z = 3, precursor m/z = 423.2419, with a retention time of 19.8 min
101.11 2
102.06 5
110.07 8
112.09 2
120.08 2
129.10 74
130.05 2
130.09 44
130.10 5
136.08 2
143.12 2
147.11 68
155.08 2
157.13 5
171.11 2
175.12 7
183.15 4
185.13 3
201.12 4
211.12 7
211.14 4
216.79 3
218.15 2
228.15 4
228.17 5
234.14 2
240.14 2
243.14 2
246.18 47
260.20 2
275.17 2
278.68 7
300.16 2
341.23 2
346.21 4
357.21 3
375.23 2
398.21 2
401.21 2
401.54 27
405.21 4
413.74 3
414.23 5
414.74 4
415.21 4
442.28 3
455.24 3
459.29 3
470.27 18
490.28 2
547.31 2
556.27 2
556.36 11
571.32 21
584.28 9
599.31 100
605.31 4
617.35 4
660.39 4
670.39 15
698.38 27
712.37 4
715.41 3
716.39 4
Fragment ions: -
Hits: unknown
Observed mass: 1266.704 Da

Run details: The sample was sourced from Mus musculus. Sample conditions: strain: C57BL/6; material: jejunum enterocytes. Cleaved with trypsin. The technique used to fragment the peptides was HCD.